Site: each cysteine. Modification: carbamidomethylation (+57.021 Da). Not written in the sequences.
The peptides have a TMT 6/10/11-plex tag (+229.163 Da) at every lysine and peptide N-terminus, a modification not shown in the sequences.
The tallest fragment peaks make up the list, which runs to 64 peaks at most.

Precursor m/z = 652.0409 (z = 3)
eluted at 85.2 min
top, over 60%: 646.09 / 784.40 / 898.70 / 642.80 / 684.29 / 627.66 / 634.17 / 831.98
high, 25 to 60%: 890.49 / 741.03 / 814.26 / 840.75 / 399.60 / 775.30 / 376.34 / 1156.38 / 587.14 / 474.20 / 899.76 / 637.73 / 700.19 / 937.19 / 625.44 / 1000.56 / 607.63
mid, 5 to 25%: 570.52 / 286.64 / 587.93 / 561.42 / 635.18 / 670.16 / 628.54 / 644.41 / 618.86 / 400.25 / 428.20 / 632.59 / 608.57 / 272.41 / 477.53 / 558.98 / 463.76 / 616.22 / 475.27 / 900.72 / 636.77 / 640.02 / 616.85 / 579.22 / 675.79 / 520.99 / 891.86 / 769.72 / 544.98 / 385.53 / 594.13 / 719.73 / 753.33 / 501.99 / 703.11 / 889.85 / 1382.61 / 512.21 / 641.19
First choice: GREPEGVWNLLSIVR, probability 0.99
PTMs: only the fixed ones; Formula: C85[13C]4H145N24[15N]O24; Theoretical neutral mass: 1953.0999 Da; Bonds covered: 11 of 14; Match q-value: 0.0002; Source protein: Zinc finger SWIM domain-containing protein 8 (Zswim8, Q3UHH1); Protein positions: 341-355
Peak labels: [(474.20, "y4"), (587.14, "y5"), (700.19, "y6"), (814.26, "y7"), (1000.56, "y8"), (1156.38, "y10"), (579.22, "y10++"), (1382.61, "y12"), (286.64, "b3++"), (399.60, "b5++"), (428.20, "b6++"), (477.53, "b7++"), (570.52, "b8++"), (627.66, "b9++"), (684.29, "b10++"), (741.03, "b11++"), (784.40, "b12++"), (840.75, "b13++"), (890.49, "b14++"), (775.30, "b12-H2O++"), (831.98, "b13-H2O++"), (646.09, "precursor-H2O+++")]

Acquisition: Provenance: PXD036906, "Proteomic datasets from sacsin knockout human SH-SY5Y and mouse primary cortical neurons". The biological material was derived from Mus musculus. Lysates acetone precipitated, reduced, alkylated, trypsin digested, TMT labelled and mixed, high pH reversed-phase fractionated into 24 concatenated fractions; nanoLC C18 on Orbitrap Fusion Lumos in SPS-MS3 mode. The protease used was trypsin. Fragmentation = CID. The fragment scans are low resolution (about ±0.5 m/z).